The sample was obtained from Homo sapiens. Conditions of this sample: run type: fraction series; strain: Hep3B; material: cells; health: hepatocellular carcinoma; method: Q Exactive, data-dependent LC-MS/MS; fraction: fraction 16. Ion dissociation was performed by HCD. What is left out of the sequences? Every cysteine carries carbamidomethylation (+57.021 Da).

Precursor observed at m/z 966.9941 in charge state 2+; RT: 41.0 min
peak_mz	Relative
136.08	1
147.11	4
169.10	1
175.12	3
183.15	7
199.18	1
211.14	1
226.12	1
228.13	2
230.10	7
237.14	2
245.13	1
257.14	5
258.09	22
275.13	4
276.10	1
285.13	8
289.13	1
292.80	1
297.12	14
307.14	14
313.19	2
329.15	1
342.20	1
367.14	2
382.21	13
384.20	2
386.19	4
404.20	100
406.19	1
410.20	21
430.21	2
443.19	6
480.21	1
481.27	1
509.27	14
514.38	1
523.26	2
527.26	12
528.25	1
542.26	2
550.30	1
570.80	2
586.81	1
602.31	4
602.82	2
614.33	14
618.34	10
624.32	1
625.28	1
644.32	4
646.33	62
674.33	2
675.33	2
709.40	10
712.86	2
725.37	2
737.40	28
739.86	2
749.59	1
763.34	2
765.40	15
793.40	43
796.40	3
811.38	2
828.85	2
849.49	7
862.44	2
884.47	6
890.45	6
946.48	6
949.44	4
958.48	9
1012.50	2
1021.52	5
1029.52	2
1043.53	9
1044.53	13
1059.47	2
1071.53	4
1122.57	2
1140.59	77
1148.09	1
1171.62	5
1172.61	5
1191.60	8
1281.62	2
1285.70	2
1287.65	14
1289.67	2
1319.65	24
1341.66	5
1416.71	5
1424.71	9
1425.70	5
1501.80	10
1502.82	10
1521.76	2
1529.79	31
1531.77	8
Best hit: (-17.03)-QANLVHFPPGFQPIPCK (0.99)
Modifications: cyclisation to pyroglutamate on the N-terminus
Formula: C91H133N23O22S
Source protein: Signal recognition particle subunit SRP68 (SRP68, Q9UHB9)
Residues: 571-587
Organism: Homo sapiens
Measured neutral mass: 1931.974 Da
Order taken from the database: Q1-N3
Ion assignments:
404.20,y3
1140.59,y10
646.33,b6
793.40,b7
1529.79,b14
1319.65,b12
258.09,int PC
410.20,b4
765.40,b14^2
297.12,b3
1287.65,y11
509.27,b5
307.14,y2
614.33,y5
1044.53,b10
382.21,a4
527.26,int PPGFQ
1501.80,a14
618.34,a6
958.48,p-17^2
1424.71,y12
1043.53,y9
1191.60,b11
285.13,int HF
230.10,int PC-28
183.15,int PI-28
946.48,y8
890.45,b8
257.14,int HF-28
1416.71,b13
644.32,y11^2
386.19,y3-18
147.11,y1
712.86,y12^2
384.20,int VHF
570.80,y10^2
430.21,int PGFQ
725.37,y6-17
228.13,int NL
237.14,int VH
211.14,int PI
624.32,int PPGFQP
289.13,y2-18
226.12,int QP
245.13,int FP